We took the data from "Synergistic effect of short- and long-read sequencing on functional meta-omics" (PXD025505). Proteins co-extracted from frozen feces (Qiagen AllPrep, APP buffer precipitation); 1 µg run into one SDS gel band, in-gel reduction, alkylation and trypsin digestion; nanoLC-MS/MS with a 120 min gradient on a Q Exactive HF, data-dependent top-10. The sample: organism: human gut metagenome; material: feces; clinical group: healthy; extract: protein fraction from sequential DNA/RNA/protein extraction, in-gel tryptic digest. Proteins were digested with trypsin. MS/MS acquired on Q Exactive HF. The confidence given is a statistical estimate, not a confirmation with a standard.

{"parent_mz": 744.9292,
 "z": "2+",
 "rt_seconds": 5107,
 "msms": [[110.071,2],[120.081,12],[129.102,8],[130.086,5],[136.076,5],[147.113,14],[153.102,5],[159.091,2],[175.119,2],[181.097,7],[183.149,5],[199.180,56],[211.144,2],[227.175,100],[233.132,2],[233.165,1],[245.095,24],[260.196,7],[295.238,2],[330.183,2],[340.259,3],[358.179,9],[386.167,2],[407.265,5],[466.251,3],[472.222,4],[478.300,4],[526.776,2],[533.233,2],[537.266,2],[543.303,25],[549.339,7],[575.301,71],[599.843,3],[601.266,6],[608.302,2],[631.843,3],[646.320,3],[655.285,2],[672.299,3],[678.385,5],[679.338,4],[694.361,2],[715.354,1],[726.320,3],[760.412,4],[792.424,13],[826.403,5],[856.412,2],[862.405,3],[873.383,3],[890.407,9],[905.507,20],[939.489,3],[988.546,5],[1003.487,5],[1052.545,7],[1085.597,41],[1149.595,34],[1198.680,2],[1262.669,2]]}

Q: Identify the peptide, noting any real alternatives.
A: ILIPM[Oxidation]INEAAFIK - 99%

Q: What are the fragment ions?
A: 147.113 y(1) | 260.196 y(2) | 407.265 y(3) | 478.300 y(4) | 549.339 y(5) | 678.385 y(6) | 792.424 y(7) | 905.507 y(8) | 1052.545 y(9) | 526.776 y(9)++ | 1149.595 y(10) | 575.301 y(10)++ | 1262.669 y(11) | 631.843 y(11)++ | 227.175 b(2) | 340.259 b(3) | 129.102 y(1)-H2O | 130.086 y(1)-NH3 | 988.546 y(9)-CH4SO | 1085.597 y(10)-CH4SO | 543.303 y(10)-CH4SO++ | 1198.680 y(11)-CH4SO | 599.843 y(11)-CH4SO++ | 199.180 a(2) | 183.149 int IP-CO | 211.144 int IP | 245.095 int PM[Oxidation] | 358.179 int IPM[Oxidation] | 386.167 int NEAA | 472.222 int PM[Oxidation]IN | 601.266 int PM[Oxidation]INE | 672.299 int PM[Oxidation]INEA | 120.081 Imm-F

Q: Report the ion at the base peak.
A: m/z 227.175 corresponds to b(2), i.e. the first 2 residues (IL), charge 1+.

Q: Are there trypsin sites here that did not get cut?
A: The peptide contains none.